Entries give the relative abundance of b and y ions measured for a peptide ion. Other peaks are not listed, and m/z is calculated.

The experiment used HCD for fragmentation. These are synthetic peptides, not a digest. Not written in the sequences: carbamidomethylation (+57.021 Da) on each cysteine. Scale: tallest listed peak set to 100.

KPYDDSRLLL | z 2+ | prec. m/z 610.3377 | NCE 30
1091.573; I=100 [y9]
994.520; I=52 [y8]
546.290; I=48 [y9(2+)]
831.457; I=28 [y7]
601.403; I=18 [y5]
544.790; I=17 [b9(2+)]
716.430; I=15 [y6]
226.155; I=14 [b2]
619.272; I=8 [b5]
389.218; I=4 [b3]
488.248; I=4 [b8(2+)]
504.245; I=4 [b4]
431.706; I=3 [b7(2+)]
132.102; I=2 [y1]
245.186; I=2 [y2]
514.371; I=1 [y4]

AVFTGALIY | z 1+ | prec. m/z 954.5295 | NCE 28
660.372; I=100 [b7]
547.287; I=87 [b6]
773.456; I=22 [b8]
476.250; I=13 [b5]
419.229; I=8 [b4]
295.165; I=5 [y2]
318.181; I=5 [b3]
637.356; I=4 [y6]
171.113; I=3 [b2]
784.424; I=3 [y7]
408.249; I=2 [y3]

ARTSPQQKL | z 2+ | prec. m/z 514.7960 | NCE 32
769.395; I=100 [b7]
641.337; I=90 [b6]
416.225; I=44 [b4]
260.197; I=31 [y2]
321.172; I=16 [b6(2+)]
385.201; I=7 [b7(2+)]
228.146; I=6 [b2]
257.143; I=5 [b5(2+)]
897.490; I=5 [b8]
513.278; I=4 [b5]
388.255; I=3 [y3]
449.249; I=3 [b8(2+)]
801.446; I=3 [y7]
132.102; I=2 [y1]
329.193; I=2 [b3]
700.399; I=1 [y6]

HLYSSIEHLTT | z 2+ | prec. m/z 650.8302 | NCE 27
484.235; I=100 [b8(2+)]
540.777; I=57 [b9(2+)]
251.150; I=54 [b2]
591.301; I=53 [b10(2+)]
830.404; I=35 [b7]
1050.510; I=29 [y9]
582.301; I=18 [y10(2+)]
471.256; I=8 [y4]
967.463; I=8 [b8]
414.214; I=7 [b3]
887.447; I=7 [y8]
1163.594; I=7 [y10]
600.299; I=6 [y5]
221.113; I=3 [y2]
701.362; I=3 [b6]
334.197; I=2 [y3]
501.246; I=2 [b4]
800.415; I=2 [y7]
1080.547; I=2 [b9]
588.278; I=1 [b5]

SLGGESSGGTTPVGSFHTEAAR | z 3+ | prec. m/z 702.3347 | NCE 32
1171.585; I=100 [y11]
586.296; I=99 [y11(2+)]
975.464; I=53 [y9]
201.123; I=41 [b2]
684.342; I=35 [y6]
744.365; I=34 [y15(2+)]
636.820; I=33 [y12(2+)]
831.411; I=30 [y7]
787.882; I=24 [y16(2+)]
952.940; I=24 [y20(2+)]
547.283; I=21 [y5]
175.119; I=17 [y1]
715.855; I=14 [y14(2+)]
1272.633; I=14 [y12]
258.145; I=13 [b3]
1074.533; I=13 [y10]
317.193; I=12 [y3]
488.236; I=12 [y9(2+)]
918.443; I=11 [y8]
444.209; I=9 [b5]
446.236; I=7 [y4]
246.156; I=6 [y2]
416.209; I=6 [y7(2+)]
1373.681; I=6 [y13]